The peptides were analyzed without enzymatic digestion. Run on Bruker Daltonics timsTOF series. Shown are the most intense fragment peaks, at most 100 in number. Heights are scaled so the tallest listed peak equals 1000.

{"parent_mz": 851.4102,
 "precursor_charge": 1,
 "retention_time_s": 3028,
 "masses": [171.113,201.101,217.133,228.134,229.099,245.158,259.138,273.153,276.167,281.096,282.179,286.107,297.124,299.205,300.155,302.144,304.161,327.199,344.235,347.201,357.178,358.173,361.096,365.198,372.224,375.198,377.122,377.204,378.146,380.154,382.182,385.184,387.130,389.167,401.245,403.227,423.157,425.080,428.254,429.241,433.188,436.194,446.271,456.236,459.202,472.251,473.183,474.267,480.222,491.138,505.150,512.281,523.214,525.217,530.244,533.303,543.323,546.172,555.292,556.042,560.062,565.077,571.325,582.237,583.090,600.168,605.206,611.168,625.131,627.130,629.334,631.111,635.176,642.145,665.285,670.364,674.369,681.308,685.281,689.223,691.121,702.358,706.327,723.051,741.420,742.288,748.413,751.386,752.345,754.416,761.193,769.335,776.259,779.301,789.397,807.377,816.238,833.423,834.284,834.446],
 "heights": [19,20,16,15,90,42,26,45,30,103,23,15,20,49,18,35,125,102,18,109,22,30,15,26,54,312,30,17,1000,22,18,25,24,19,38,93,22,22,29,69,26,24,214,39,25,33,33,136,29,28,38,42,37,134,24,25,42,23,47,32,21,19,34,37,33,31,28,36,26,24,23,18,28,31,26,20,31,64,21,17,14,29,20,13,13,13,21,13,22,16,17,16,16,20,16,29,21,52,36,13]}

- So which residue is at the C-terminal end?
  That is methionine (M).

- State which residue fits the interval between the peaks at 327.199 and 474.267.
  They sit 147.068 apart, and that matches phenylalanine (F) (residue mass 147.068).

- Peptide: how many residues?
  8 residues long.

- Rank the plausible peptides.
  VAVGFPMM (0.99)

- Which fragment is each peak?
  y2 (281.10); y3 (378.15); y4 (525.22); y5 (582.24); y6 (681.31); y7 (752.35); b2 (171.11); b4 (327.20); b5 (474.27); b6 (571.33); b7 (702.36); a4 (299.21); a5 (446.27); a6 (543.32); a7 (674.37); int. AVG (228.13); int. GFP (302.14); int. VGF (304.16); int. AVGF (375.20); int. GFPM (433.19)

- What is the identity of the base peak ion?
  The identity of the m/z 378.146 peak is y3: the last 3 residues (PMM), charge 1+.

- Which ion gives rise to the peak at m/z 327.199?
  The ion at m/z 327.199 is b4, corresponding to the first 4 residues (VAVG), charge 1+.

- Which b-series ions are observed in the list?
  b2, b4, b5, b6 and b7.